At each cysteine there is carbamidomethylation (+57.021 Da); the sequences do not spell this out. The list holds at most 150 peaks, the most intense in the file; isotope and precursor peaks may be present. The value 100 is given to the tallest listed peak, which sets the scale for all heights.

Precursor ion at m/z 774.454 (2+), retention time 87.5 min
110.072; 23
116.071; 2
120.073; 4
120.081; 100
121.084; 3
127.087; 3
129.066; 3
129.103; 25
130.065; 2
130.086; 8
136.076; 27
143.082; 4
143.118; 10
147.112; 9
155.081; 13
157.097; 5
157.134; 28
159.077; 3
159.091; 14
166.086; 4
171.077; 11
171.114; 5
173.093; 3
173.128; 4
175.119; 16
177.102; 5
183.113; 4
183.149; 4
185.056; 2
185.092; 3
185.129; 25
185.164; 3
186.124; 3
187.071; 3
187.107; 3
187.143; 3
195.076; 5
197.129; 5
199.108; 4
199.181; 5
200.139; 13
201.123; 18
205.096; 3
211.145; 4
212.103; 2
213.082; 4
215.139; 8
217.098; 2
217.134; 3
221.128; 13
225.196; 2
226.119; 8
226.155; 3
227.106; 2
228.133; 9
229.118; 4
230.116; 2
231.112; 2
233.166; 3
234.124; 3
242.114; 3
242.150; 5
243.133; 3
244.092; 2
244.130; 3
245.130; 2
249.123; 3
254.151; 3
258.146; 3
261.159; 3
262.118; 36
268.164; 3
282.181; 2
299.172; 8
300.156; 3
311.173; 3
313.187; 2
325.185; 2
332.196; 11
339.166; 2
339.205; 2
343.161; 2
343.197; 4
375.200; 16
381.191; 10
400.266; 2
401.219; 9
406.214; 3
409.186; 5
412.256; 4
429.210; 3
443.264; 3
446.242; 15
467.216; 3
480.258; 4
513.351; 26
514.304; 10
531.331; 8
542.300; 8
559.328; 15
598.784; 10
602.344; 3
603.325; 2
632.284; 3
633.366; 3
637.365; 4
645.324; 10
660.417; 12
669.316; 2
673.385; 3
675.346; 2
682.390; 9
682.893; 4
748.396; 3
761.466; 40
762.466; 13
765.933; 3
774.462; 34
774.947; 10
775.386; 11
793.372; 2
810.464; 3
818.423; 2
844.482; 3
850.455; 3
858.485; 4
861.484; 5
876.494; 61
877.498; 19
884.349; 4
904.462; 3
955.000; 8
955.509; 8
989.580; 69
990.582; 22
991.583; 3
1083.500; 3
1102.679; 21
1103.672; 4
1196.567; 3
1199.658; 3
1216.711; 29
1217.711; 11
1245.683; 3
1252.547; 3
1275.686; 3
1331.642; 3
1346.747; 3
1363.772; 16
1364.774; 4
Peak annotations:
- 147.112: y1+ +K
- 513.351: y4+ +PLR
- 660.417: y5+ +F
- 761.466: y6+ +T
- 876.494: y7+ +D
- 989.580: y8+ +I
- 1102.679: y9+ +L
- 1216.711: y10+ +N
- 1363.772: y11+ +F
- 682.390: y11++
- 185.129: b2+ +AL
- 332.196: b3+ +F
- 446.242: b4+ +N
- 559.328: b5+ +L
- 1245.683: b11+
- 129.103: y1-H2O+
- 130.086: y1-NH3+
- 858.485: y7-H2O+
- 1346.747: y11-NH3+
- 673.385: y11-H2O++
- 429.210: b4-NH3+
- 542.300: b5-NH3+
- 157.134: a2+
- 531.331: a5+
- 765.933: prec-NH3++
- 183.149: PL-CO internal
- 200.139: NL-CO internal
- 201.123: ID-CO internal
- 211.145: PL internal
- 217.134: FP-CO internal
- 221.128: TF-CO internal
- 228.133: NL internal
- 229.118: ID internal
- 231.112: TF-H2O internal
- 233.166: LF-CO internal
- 234.124: FN-CO internal
- 245.130: FP internal
- 249.123: TF internal
- 261.159: LF internal
- 262.118: FN internal
- 375.200: LFN internal
- 120.081: Imm-F
- 121.084: Imm-F isotope
- 682.893: y11++ isotope
- 762.466: y6+ isotope
- 877.498: y7+ isotope
- 990.582: y8+ isotope
- 991.583: y8+ 2nd isotope
- 1217.711: y10+ isotope
- 1364.774: y11+ isotope
First choice: ALFNLIDTFPLRK
How sure: firm, 99%
Modified residues: none; Elemental formula: C74H118N18O18; Theoretical neutral mass: 1546.8871 Da; Intensity explained: 60%; Protein's organism: Homo sapiens; Neutral mass: 1546.893 Da; Order not fixed by the main ion series: A1-L2, P10-L11

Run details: The analysed material came from Homo sapiens. Sample details: material: lung tissue; clinical group: adjacent non-malignant lung tissue; method: nanoLC-MS/MS, Q Exactive Plus, data-dependent, label-free. The experiment used HCD for fragmentation.